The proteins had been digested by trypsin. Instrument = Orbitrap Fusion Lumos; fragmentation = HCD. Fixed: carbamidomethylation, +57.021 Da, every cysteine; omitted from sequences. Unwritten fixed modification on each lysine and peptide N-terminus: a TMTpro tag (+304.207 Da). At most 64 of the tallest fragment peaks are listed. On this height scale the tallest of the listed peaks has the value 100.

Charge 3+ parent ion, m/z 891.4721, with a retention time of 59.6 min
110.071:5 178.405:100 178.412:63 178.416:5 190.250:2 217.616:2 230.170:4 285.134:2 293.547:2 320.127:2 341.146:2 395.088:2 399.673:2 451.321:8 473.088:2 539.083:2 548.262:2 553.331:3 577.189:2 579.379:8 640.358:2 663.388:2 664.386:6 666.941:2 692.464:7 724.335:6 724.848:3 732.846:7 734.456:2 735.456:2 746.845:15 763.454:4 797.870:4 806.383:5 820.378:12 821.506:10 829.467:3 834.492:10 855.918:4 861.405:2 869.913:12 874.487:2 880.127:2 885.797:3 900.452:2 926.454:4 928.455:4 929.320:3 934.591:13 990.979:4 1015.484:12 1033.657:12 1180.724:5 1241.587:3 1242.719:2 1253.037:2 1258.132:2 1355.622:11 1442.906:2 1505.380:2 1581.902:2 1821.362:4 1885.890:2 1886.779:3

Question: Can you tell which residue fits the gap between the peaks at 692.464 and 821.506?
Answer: Taking the difference yields 129.042, in agreement with glutamate (E), residue mass 129.043.

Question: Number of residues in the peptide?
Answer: Its length is 17 residues.

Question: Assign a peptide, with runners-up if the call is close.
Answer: TFSCQSPENHFVIEIQK 0.99

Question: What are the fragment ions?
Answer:
  746.845 b10++
  934.591 y5+
  820.378 b11++
  1015.484 b6+
  869.913 b12++
  1033.657 y6+
  1355.622 b9+
  821.506 y4+
  579.379 y2+
  451.321 y1+
  692.464 y3+
  1180.724 y7+
  110.071 imm(H)
  990.979 b14++
  928.455 b5+
  926.454 b13++
  1241.587 b8+
  885.797 precursor-NH3+++
  829.467 y11++
  553.331 b2+
  640.358 b3+
  341.146 int(PEN)
  861.405 b12-NH3++
  900.452 a5+